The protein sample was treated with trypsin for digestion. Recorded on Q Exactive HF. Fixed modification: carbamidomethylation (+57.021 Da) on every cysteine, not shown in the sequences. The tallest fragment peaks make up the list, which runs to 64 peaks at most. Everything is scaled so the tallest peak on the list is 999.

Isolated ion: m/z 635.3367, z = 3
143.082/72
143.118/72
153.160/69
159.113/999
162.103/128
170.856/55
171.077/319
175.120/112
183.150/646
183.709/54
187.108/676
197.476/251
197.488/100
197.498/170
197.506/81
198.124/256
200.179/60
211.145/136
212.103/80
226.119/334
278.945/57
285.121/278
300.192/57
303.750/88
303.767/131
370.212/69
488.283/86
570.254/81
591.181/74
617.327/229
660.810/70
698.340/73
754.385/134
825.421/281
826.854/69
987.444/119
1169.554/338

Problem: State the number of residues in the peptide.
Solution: 17 residues in total.

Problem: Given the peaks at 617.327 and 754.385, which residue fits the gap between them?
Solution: Spacing 137.058 -> histidine (H), residue mass 137.059.

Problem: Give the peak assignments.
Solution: y1 +R at 175.120, y4 +EAL at 488.283, y5 +E at 617.327, y6 +H at 754.385, y7 +A at 825.421, y10 +TQD at 1169.554, b2 +SV at 187.108, b3 +L at 300.192, a2 at 159.113, int LP-CO at 183.150, int PQ-CO at 198.124, int LP at 211.145, int PQ at 226.119, int PQTQD at 570.254

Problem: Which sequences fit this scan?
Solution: SVLPIPQTQDAHEEALR (prob. 99%)

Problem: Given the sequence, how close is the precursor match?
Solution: Theoretical m/z 635.3339; mass error +4.4 ppm.

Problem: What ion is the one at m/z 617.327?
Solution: m/z 617.327 is due to y5, that is, the last 5 residues (EEALR), charge 1+.

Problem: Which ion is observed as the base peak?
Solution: m/z 159.113 corresponds to a2, i.e. the first 2 residues (SV), charge 1+, minus CO.